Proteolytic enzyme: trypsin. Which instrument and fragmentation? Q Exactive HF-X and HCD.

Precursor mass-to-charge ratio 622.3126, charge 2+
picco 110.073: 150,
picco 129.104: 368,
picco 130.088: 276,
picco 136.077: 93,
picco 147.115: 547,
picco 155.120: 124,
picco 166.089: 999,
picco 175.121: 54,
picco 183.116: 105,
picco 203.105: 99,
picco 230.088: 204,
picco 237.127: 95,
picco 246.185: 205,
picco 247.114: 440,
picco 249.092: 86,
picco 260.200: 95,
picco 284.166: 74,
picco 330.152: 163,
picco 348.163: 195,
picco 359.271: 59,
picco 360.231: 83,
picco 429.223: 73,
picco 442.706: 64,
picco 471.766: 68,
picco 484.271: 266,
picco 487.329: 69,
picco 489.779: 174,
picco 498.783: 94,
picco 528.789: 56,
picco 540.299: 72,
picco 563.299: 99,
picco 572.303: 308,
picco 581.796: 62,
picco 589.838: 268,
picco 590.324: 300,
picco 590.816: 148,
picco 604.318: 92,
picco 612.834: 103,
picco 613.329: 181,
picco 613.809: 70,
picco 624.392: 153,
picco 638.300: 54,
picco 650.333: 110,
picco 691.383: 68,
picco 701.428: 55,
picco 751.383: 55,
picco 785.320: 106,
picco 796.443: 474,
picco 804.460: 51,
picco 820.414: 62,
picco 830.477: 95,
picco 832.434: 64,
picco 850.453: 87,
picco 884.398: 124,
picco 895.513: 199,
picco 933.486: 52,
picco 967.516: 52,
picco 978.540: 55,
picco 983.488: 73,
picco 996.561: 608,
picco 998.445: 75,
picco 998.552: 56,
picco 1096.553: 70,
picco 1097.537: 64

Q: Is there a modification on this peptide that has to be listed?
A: Yes, it carries oxidation on M1.

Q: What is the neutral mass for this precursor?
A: 1242.611 Da = 2 × (m/z − 1.00728).

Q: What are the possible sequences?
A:
1. M[Oxidation]EHEELVNVK (confidence 99%)

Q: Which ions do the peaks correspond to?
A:
- 110.073: immonium H
- 129.104: y1-H2O
- 130.088: y1-NH3
- 147.115: y1
- 246.185: y2
- 249.092: a2
- 360.231: y3
- 442.706: b7^2
- 484.271: y8^2
- 613.809: precursor-NH3^2
- 701.428: y6
- 785.320: b6
- 830.477: y7
- 884.398: b7
- 967.516: y8
- 998.445: b8
- 1096.553: y9
Likely co-fragmented peptide: VM[Oxidation]TVGDHQLVK (2+), giving b2 247.114, b3 348.163, y3 359.271, y4 487.329, y5 624.392, y7 796.443, y8 895.513, y9 996.561